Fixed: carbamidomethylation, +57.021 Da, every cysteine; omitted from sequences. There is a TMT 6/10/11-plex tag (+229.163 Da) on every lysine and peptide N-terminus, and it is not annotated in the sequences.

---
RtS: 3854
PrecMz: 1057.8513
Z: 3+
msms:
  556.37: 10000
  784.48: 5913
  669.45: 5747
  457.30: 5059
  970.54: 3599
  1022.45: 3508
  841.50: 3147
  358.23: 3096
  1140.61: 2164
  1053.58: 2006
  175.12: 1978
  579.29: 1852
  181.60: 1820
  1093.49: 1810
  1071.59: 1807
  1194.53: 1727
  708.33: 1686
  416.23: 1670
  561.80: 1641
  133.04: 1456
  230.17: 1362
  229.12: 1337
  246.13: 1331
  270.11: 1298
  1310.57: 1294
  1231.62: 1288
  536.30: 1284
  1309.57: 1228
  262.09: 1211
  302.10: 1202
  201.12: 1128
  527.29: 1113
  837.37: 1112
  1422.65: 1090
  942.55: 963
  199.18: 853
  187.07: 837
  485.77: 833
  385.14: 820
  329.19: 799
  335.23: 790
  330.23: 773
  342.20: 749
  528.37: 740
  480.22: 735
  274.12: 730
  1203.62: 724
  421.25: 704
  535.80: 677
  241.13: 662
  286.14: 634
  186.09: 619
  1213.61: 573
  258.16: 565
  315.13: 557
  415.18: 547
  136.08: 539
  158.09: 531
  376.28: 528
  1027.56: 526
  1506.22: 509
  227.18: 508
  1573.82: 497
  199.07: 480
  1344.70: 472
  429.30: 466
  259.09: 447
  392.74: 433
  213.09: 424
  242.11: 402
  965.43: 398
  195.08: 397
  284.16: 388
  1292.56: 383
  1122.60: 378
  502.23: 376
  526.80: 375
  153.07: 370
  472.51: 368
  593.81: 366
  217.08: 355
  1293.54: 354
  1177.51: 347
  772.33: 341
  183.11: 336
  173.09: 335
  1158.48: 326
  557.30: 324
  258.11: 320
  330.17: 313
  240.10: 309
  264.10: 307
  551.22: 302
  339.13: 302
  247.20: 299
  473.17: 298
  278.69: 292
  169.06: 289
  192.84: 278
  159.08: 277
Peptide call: QVVIDGETCLLDILDTAGQEEYSAM[+15.9949]R
Conf.: 99%
Could also be: none
Formula: C131[13C]4H220N33[15N]O49S2
Monoisotopic mass: 3170.5314 Da
Precursor mass error: +0.2 ppm
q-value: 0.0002
Residues the ladder does not order: L11-E20, E21-Y22, S23-M25
Assigned peaks:
175.12 y1+
480.22 y4+
772.33 y6+
1194.53 y21++
358.23 b1+
457.30 b2+
556.37 b3+
669.45 b4+
784.48 b5+
841.50 b6+
970.54 b7+
1071.59 b8+
1231.62 b9+
1344.70 b10+
158.09 y1-NH3+
258.16 y2-CH4SO+
153.07 y2-NH3++
329.19 y3-CH4SO+
416.23 y4-CH4SO+
579.29 y5-CH4SO+
708.33 y6-CH4SO+
837.37 y7-CH4SO+
965.43 y8-CH4SO+
1022.45 y9-CH4SO+
1093.49 y10-CH4SO+
1309.57 y12-CH4SO+
1422.65 y13-CH4SO+
1053.58 b8-H2O+
1213.61 b9-H2O+
330.23 a1+
429.30 a2+
528.37 a3+
942.55 a7+
1203.62 a9+
159.08 internal SA
169.06 internal GE-H2O
173.09 internal TA
186.09 internal GQ
187.07 internal GE
199.07 internal DT-H2O
199.18 internal LL-CO
201.12 internal ID-CO
217.08 internal DT
227.18 internal LL
229.12 internal ID
240.10 internal QE-H2O
246.13 internal CL-CO
258.11 internal QE
259.09 internal EE
262.09 internal TC
274.12 internal CL
286.14 internal IDG
302.10 internal DGE
315.13 internal GQE
330.17 internal LDT
342.20 internal LLD
415.18 internal IDGE
502.23 internal CLLD
133.04 imm. C(cam)
136.08 imm. Y
230.17 tag ion
1310.57 y12-CH4SO+ 13C

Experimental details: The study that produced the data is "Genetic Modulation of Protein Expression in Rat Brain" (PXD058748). Biological source: Rattus norvegicus. The sample: material: whole brain. Proteins were digested with trypsin. These are HCD spectra acquired on Orbitrap Fusion.